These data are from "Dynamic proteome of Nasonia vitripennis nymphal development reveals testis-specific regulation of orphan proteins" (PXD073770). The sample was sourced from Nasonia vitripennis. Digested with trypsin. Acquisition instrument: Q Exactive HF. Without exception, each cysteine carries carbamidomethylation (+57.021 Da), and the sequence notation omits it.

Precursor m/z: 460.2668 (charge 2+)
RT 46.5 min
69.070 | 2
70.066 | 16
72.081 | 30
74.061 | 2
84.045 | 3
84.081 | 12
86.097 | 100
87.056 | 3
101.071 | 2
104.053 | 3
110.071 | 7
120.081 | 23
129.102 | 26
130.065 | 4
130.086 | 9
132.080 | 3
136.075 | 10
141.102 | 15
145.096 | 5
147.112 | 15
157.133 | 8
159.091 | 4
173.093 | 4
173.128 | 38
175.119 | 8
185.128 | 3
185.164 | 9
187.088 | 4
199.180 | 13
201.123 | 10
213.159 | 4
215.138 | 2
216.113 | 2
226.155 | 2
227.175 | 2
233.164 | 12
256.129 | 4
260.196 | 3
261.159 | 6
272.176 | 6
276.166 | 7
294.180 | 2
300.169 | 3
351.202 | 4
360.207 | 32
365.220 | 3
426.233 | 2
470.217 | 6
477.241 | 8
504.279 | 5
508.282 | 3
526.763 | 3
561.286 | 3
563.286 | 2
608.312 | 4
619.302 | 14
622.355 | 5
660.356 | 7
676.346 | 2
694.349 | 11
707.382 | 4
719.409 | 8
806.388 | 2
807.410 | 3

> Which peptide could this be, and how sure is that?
{"SLPGTVAFK": 0.99}

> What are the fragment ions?
mz,ion
70.07,imm. P
72.08,imm. V
74.06,imm. T
84.08,imm. K-NH3
86.10,imm. L/I
120.08,imm. F
129.10,y(1)-H2O
130.09,y(1)-NH3
147.11,y(1)
173.13,a(2)
201.12,b(2)
256.13,PGT internal
294.18,y(2)
351.20,y(7)-H2O 2+
360.21,y(7) 2+
365.22,y(3)
426.23,PGTVA internal
622.36,y(6)
719.41,y(7)

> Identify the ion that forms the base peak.
The peak at m/z 86.097 comes from imm. L/I, that is, the immonium ion of leucine or isoleucine.